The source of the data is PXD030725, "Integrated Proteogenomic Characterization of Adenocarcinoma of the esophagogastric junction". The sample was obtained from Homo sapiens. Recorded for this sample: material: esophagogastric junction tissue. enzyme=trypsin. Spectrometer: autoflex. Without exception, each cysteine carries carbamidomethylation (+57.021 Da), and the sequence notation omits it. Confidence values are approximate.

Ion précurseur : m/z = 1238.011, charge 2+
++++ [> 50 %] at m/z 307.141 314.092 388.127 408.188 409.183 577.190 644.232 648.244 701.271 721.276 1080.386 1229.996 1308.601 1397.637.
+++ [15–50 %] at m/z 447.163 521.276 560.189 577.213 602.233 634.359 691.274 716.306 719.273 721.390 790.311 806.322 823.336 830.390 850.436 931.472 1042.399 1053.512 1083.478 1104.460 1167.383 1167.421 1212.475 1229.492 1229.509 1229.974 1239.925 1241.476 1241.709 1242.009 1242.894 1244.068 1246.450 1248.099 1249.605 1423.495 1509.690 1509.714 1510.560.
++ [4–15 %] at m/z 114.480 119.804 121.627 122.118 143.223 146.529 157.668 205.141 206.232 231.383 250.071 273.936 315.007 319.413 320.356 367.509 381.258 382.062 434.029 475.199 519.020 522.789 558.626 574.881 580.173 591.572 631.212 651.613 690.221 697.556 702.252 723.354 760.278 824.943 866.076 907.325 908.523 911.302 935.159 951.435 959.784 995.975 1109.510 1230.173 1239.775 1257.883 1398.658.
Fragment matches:
307.14,y2
408.19,y3
447.16,int CSQA
521.28,y4
577.21,b6
631.21,b7-17
634.36,y5
648.24,b7
701.27,b8-18
702.25,b8-17
719.27,b8
721.39,y6
850.44,y7
1080.39,b11
1109.51,y10
1167.42,b12
1229.49,parent-17^2
1308.60,y12
1509.69,y14
1510.56,b16
Peptide: GGSCSQAACSNSAQGSDESLITCK 99%
Modified residues: only the fixed ones | Chemical formula: C93H155N31O42S3 | Calculated mass: 2474.0108 Da | Matched intensity: 32% | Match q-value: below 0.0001 | From protein: HLA class I histocompatibility antigen, C alpha chain (HLA-C, P10321) | Location: 342-365 | Measured neutral mass: 2474.007 Da | Order not fixed by the main ion series: G1-Q6, C9-S10, A13-Q14, G15-S16, C23-K24